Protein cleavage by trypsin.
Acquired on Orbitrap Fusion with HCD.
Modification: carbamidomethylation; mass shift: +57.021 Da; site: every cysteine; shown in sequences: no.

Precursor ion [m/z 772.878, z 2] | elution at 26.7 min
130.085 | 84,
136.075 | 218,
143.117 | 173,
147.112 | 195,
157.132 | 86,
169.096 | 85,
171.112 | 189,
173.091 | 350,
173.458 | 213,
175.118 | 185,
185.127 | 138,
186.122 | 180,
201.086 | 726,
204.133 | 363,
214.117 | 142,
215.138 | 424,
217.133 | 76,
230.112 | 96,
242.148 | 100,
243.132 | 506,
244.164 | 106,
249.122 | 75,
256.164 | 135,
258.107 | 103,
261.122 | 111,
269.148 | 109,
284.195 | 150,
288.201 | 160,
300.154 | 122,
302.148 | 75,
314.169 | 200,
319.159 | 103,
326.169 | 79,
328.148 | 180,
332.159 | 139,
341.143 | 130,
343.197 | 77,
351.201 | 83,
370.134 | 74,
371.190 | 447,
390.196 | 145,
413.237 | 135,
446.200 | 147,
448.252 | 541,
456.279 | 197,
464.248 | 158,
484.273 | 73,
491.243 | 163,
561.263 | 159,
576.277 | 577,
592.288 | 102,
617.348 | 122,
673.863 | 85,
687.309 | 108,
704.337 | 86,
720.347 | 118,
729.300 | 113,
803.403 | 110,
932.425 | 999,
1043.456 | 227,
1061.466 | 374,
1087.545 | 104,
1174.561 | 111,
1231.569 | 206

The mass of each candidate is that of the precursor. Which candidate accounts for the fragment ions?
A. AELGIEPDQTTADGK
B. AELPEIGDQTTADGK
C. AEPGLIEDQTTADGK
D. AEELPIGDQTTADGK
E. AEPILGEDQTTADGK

Chosen: A (AELGIEPDQTTADGK). Matched b and y ion counts: 15 for A, 10 for B, 8 for C, 8 for D and 8 for E.

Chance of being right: 99%
Fragment annotation: y1-NH3 = 130.085 | int(LG-CO) = 143.117 | y1 = 147.112 | int(LG) = 171.112 | a2 = 173.091 | y2-H2O = 186.122 | b2 = 201.086 | y2 = 204.133 | int(EL-CO) = 215.138 | int(QT) = 230.112 | int(EL) = 243.132 | int(LGI) = 284.195 | int(ELG) = 300.154 | b3 = 314.169 | y3 = 319.159 | int(PDQ) = 341.143 | a4 = 343.197 | b4 = 371.190 | y4 = 390.196 | int(ELGI) = 413.237 | a5 = 456.279 | b5 = 484.273 | y5 = 491.243 | y6 = 592.288 | y7 = 720.347 | y9 = 932.425 | y10-H2O = 1043.456 | y10 = 1061.466 | y11 = 1174.561 | y12 = 1231.569